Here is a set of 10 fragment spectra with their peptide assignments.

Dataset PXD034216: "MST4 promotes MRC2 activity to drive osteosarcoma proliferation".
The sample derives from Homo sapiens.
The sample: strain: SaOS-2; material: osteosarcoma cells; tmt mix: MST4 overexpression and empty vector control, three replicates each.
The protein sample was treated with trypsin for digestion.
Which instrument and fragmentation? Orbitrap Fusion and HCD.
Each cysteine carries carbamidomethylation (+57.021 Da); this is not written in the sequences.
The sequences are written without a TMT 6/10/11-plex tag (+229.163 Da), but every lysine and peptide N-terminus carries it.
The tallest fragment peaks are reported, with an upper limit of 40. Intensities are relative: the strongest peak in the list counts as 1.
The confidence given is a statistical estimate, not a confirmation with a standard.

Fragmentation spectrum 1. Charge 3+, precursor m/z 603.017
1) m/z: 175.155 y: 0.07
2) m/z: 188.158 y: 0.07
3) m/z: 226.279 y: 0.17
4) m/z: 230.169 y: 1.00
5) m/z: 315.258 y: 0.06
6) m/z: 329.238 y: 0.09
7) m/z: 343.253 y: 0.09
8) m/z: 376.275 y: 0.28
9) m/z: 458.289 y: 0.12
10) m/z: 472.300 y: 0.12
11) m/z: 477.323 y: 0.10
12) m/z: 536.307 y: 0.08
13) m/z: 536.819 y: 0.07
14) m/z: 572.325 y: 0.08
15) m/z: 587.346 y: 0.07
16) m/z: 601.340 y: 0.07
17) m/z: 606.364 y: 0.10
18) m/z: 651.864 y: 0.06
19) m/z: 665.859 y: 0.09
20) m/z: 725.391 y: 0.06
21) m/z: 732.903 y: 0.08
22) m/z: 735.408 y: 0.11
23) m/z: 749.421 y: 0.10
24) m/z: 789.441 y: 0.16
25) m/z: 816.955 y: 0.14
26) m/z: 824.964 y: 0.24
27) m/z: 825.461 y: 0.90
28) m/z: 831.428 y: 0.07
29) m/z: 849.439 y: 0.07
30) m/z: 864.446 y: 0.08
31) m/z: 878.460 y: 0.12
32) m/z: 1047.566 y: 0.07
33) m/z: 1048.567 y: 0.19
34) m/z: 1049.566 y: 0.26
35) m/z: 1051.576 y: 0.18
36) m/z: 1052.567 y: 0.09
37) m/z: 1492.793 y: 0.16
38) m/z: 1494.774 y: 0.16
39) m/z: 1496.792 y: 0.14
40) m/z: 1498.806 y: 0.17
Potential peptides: {"LNKEEEETK": "99%"}
Intensity explained: 36%; Protein: E3 ubiquitin-protein ligase TRIM4 (TRIM4, Q9C037); Location: 221-229; Protein's organism: Homo sapiens; Residues the ladder does not order: N2-E4
Assignments:
230.169,intact tag
315.258,a1
343.253,b1
376.275,y1
472.300,b4^2+
477.323,y2
536.819,b5^2+
601.340,b6^2+
606.364,y3
665.859,b7^2+
732.903,y8^2+
735.408,y4
864.446,y5

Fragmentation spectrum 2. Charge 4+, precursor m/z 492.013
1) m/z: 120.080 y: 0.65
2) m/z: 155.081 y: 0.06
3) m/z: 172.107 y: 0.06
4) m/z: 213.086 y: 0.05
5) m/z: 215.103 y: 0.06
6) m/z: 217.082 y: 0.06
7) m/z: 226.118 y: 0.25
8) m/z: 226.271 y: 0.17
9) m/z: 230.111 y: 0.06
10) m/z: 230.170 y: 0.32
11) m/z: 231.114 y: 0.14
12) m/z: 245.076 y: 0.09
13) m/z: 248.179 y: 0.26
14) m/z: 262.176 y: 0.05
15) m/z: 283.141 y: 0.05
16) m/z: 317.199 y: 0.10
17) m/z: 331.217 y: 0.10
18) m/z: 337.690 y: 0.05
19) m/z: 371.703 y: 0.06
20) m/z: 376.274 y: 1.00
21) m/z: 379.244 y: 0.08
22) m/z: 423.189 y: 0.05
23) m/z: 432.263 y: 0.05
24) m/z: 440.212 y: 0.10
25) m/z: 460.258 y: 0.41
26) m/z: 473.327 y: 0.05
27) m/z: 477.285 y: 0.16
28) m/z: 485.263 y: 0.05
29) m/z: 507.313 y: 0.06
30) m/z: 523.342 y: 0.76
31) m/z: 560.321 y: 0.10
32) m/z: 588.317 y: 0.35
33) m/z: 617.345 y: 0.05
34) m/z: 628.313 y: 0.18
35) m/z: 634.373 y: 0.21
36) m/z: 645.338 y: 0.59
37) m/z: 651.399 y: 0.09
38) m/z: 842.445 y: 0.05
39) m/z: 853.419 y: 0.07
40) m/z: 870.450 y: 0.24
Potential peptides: {"TEQGPQVDETQFK": "99%"}
Intensity explained: 81%; Protein: Aldehyde dehydrogenase, mitochondrial (ALDH2, P05091); Location: 356-368; Protein's organism: Homo sapiens; Residues the ladder does not order: P5-Q6, V7-T10
Assignments:
120.080,Imm-F
155.081,internal-GP
215.103,internal-VD
217.082,internal-DE-CO
226.118,internal-PQ
230.111,internal-TQ
230.170,intact tag
245.076,internal-DE
262.176,y2^2+
283.141,internal-QGP
331.217,b1
376.274,y1
432.263,a2
440.212,internal-PQVD
460.258,b2
523.342,y2
560.321,a3
588.317,b3
617.345,a4
628.313,b4-NH3
634.373,y3-NH3
645.338,b4
651.399,y3
853.419,b6-NH3
870.450,b6

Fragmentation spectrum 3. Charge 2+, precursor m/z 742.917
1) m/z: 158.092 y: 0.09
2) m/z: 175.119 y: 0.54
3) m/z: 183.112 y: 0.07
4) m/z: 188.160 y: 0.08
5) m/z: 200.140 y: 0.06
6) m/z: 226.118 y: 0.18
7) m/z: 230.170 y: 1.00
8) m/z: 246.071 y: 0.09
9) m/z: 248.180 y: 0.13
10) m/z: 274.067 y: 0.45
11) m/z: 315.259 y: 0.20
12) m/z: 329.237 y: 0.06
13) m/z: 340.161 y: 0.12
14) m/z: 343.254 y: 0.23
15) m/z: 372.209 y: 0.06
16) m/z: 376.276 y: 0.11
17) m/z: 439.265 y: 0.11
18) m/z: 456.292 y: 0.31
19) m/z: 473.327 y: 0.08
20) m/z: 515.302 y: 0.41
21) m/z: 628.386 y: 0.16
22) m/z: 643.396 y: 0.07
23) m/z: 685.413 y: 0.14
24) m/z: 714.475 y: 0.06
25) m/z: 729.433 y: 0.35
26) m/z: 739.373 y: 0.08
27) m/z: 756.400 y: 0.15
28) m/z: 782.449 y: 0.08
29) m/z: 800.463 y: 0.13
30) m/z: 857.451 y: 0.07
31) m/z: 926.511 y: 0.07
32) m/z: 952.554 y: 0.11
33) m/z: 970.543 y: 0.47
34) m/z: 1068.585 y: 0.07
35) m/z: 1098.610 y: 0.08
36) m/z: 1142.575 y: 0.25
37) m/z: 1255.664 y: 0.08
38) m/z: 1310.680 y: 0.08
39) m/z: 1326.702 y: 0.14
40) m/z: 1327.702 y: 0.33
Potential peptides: {"IGDLTPQNLER": "99%"}
Intensity explained: 53%; Protein: Zinc finger protein 292 (ZNF292, O60281); Location: 1013-1023; Protein's organism: Homo sapiens; Residues the ladder does not order: G2-D3, P6-N8, L9-E10
Assignments:
158.092,y1-NH3
175.119,y1
226.118,internal-PQ
230.170,intact tag
315.259,a1
340.161,internal-PQN
343.254,b1
515.302,b3
628.386,b4
729.433,b5
739.373,y6-NH3
756.400,y6
857.451,y7
1068.585,b8
1142.575,y10

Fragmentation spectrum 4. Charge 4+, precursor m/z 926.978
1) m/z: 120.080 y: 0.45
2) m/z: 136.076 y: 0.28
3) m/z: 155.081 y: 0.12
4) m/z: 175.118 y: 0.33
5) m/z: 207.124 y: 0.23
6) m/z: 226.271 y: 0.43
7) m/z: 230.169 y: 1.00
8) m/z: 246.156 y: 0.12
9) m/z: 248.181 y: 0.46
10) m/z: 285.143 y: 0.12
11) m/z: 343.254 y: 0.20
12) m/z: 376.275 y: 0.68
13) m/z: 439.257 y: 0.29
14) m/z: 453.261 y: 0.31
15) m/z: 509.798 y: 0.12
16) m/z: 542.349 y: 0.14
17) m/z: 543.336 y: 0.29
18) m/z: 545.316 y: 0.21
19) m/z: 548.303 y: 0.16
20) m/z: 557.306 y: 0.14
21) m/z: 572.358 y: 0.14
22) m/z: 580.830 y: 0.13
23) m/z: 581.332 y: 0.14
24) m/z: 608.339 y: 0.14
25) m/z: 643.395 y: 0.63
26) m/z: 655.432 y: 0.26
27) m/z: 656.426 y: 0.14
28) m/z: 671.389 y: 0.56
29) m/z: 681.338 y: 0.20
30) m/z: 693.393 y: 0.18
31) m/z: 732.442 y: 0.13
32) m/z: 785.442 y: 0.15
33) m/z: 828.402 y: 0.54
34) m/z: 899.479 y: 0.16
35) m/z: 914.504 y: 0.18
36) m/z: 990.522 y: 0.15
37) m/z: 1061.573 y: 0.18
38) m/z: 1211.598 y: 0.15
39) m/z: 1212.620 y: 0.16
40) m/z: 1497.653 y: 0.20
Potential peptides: {"EALQPHLAAIATELAQAHICQASENDLYLER": "90%"}
Intensity explained: 41%; Protein: Dynein axonemal assembly factor 5 (DNAAF5, Q86Y56); Location: 466-496; Protein's organism: Homo sapiens; Residues the ladder does not order: E1-L3, P5-H6, I10-I19, C20-D26, L27-E30
Assignments:
136.076,Imm-Y
175.118,y1
230.169,intact tag
453.261,b6^2+
509.798,b7^2+
543.336,b3
545.316,b8^2+
580.830,b9^2+
581.332,b9^2+ 13C
643.395,a4
671.389,b4
693.393,y5
1497.653,y12

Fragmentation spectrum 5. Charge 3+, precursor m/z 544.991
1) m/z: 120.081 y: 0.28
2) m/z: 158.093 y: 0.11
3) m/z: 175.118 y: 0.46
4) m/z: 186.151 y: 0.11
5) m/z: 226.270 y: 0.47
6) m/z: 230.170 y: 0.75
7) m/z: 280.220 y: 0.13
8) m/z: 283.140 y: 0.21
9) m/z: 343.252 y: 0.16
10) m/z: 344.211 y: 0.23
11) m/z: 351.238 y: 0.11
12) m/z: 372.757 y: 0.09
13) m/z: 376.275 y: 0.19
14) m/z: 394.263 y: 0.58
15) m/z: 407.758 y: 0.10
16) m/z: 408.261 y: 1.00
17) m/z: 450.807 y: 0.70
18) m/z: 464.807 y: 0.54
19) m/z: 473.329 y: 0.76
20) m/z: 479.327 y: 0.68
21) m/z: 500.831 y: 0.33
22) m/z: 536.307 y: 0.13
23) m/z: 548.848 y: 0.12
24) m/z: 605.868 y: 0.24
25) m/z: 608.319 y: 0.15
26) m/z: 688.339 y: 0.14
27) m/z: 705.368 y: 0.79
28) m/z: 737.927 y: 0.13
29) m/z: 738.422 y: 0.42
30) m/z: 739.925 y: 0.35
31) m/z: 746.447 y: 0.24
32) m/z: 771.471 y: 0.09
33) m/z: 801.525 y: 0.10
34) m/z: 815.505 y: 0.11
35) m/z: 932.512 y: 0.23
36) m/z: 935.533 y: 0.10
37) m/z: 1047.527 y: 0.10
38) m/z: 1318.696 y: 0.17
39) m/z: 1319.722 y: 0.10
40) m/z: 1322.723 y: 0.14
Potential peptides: {"KNNIPANFTR": "99%"}
Intensity explained: 44%; Protein: UAP56-interacting factor (FYTTD1, Q96QD9); Location: 166-175; Protein's organism: Homo sapiens; Residues the ladder does not order: K1-N2, F8-T9
Assignments:
120.081,Imm-F
158.093,y1-NH3
175.118,y1
230.170,intact tag
283.140,internal-PAN
351.238,b2^2+
408.261,b3^2+
464.807,b4^2+
548.848,b6^2+
605.868,b7^2+
608.319,y5
688.339,y6-NH3
705.368,y6
815.505,b3
932.512,y8

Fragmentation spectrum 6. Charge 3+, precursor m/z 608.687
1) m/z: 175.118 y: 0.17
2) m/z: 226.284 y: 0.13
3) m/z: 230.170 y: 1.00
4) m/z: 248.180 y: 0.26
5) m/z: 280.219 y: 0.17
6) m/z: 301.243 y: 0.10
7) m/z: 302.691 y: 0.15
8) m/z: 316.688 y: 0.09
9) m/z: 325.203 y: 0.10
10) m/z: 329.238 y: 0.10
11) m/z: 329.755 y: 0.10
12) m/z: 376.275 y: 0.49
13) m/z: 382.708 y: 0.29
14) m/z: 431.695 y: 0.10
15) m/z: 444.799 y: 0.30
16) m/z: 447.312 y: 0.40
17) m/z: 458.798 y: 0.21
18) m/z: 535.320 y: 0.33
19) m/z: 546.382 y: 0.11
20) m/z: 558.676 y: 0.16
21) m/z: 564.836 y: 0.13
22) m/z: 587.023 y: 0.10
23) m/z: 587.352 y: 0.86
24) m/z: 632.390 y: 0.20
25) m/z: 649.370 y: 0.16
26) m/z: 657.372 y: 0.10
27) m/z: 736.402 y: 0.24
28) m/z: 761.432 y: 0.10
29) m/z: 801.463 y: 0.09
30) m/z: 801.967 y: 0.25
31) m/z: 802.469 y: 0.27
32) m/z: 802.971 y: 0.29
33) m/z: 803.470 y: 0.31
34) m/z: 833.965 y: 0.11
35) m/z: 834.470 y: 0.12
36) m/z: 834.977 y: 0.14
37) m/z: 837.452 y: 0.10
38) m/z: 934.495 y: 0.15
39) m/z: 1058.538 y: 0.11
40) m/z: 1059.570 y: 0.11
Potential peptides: {"KVTEM(ox)EGQAK": "98%"}
Intensity explained: 37%; Protein: Uveal autoantigen with coiled-coil domains and ankyrin repeats (UACA, Q9BZF9); Location: 608-617; Protein's organism: Homo sapiens; Residues the ladder does not order: K1-E4, G7-Q8
Assignments:
230.170,intact tag
376.275,y1
447.312,y2
458.798,b4^2+
587.352,p-CH4SO^3+
632.390,y4
761.432,y5

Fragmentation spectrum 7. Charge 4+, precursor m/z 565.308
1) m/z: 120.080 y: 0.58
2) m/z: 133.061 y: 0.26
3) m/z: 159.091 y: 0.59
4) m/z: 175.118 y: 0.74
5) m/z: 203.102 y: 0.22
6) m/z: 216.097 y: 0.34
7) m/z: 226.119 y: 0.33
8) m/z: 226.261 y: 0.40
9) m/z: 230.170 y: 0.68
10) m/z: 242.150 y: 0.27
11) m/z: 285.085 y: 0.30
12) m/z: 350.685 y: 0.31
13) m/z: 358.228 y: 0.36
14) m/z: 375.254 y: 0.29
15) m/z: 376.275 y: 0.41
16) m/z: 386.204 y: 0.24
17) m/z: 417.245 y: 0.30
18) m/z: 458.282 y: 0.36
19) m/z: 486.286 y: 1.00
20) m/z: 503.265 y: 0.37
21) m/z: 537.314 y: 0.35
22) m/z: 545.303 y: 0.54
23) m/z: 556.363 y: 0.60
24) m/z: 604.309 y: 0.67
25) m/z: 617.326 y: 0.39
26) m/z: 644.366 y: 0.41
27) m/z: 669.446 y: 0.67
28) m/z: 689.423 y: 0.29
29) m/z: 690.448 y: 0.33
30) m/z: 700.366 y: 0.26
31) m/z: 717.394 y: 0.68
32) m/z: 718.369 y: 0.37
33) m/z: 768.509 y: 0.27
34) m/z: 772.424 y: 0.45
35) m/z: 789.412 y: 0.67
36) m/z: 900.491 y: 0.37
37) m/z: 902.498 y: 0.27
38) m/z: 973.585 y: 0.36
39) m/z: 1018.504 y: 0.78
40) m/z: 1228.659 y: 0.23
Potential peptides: {"QQMTALQSQLQQVQLER": "99%"}
Intensity explained: 41%; Protein: Golgin subfamily A member 3 (GOLGA3, Q08378); Location: 538-554; Protein's organism: Homo sapiens; Residues the ladder does not order: S8-L10, L15-E16
Assignments:
175.118,y1
230.170,intact tag
358.228,b1
417.245,y3
486.286,b2
545.303,y4
617.326,b3
644.366,y5
700.366,b4-H2O
718.369,b4
772.424,y6
789.412,b5
900.491,y7
902.498,b6
1228.659,y10

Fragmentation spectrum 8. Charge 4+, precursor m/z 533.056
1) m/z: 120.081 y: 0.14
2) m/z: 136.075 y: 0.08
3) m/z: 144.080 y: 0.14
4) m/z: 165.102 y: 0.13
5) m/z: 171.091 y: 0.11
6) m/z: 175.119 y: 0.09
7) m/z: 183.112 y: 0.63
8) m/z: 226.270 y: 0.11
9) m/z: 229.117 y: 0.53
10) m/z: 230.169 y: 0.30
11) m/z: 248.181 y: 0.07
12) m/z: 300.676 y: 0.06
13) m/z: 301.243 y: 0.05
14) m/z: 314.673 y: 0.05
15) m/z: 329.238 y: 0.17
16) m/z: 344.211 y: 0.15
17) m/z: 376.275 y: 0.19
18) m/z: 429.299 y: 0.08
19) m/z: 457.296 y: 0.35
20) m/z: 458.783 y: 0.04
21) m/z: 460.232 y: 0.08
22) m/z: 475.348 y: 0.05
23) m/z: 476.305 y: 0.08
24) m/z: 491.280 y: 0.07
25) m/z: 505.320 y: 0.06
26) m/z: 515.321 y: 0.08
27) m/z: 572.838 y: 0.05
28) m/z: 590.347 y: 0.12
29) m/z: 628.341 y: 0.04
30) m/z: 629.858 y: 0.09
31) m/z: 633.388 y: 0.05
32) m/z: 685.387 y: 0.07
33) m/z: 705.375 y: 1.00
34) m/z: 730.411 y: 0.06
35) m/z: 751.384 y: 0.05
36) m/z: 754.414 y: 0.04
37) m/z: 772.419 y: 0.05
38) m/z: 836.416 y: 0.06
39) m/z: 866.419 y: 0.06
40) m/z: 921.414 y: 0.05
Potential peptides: {"NIPMSVNDIVKPGMR": "99%"}
Intensity explained: 26%; Protein: DnaJ homolog subfamily B member 4 (DNAJB4, Q9UDY4); Location: 276-290; Protein's organism: Homo sapiens; Residues the ladder does not order: P3-M4, V10-K11, P12-M14
Assignments:
175.119,y1
230.169,intact tag
344.211,b1
429.299,a2
457.296,b2
458.783,y6^2+
460.232,y4
515.321,y7^2+
572.838,y8^2+
629.858,y9^2+
685.387,b4
754.414,b5-H2O
772.419,b5

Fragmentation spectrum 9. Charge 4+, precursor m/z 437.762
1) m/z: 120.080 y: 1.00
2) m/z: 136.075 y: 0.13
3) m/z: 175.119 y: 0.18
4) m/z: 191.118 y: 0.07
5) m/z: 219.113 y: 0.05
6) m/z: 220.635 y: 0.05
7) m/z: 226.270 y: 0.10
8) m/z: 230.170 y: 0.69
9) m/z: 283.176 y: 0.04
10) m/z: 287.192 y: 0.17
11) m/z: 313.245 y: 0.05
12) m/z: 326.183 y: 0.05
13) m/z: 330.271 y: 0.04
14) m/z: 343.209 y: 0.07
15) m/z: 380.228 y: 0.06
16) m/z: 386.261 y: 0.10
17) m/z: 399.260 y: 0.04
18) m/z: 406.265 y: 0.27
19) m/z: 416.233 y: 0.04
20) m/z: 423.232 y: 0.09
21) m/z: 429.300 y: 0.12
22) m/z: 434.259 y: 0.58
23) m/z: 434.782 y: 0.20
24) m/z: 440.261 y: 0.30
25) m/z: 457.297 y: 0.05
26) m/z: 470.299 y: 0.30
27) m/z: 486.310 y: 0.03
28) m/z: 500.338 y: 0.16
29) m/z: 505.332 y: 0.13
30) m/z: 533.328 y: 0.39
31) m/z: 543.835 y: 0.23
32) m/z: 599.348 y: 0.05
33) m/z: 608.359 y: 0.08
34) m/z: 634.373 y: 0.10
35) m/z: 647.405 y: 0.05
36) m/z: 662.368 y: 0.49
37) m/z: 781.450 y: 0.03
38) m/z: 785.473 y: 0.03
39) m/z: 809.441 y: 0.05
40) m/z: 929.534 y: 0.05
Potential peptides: {"GFVEFAAKPPAR": "99%"}
Intensity explained: 89%; Protein: Paraspeckle component 1 (PSPC1, Q8WXF1); Location: 199-210; Protein's organism: Homo sapiens; Residues the ladder does not order: P10-A11
Assignments:
120.080,Imm-F
175.119,y1
191.118,internal-FA-CO
219.113,internal-FA
220.635,y4^2+
230.170,intact tag
287.192,b1
326.183,y3-NH3
343.209,y3
399.260,y5^2+
406.265,a2
423.232,y4-NH3
429.300,internal-AK
434.259,b2
434.782,y6^2+
440.261,y4
470.299,y7^2+
500.338,internal-AAK
505.332,a3
533.328,b3
543.835,y8^2+
599.348,y9-H2O^2+
608.359,y9^2+
634.373,a4
647.405,internal-FAAK
662.368,b4
809.441,b5

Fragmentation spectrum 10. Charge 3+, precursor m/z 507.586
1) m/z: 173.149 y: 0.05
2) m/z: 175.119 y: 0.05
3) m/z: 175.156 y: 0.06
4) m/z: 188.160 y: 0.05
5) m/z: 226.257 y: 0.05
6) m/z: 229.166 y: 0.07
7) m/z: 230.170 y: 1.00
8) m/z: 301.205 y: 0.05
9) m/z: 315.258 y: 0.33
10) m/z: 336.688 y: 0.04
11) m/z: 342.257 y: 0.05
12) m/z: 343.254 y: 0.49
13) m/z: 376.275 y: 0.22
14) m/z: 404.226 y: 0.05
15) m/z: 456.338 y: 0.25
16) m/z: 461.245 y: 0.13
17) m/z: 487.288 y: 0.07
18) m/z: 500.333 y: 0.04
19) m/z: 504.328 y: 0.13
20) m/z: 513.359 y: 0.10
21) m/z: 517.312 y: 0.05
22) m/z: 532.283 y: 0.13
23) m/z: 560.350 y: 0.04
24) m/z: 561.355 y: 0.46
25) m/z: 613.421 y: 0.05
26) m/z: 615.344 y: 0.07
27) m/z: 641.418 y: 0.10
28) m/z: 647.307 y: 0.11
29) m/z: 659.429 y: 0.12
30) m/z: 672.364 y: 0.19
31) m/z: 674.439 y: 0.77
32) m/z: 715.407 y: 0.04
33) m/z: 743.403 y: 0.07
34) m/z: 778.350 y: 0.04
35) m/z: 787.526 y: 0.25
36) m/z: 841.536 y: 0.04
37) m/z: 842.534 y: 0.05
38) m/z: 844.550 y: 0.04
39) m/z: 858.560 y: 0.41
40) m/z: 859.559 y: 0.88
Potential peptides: {"AWQGAMDAGAASR": "90%"}
Intensity explained: 28%; Protein: Scaffold attachment factor B2 (SAFB2, Q14151); Location: 861-873; Protein's organism: Homo sapiens; Residues the ladder does not order: A10-S12
Assignments:
175.119,y1
230.170,intact tag
301.205,b1
404.226,y4
461.245,y5
487.288,b2
532.283,y6
615.344,b3
647.307,y7
672.364,b4
715.407,a5
743.403,b5
778.350,y8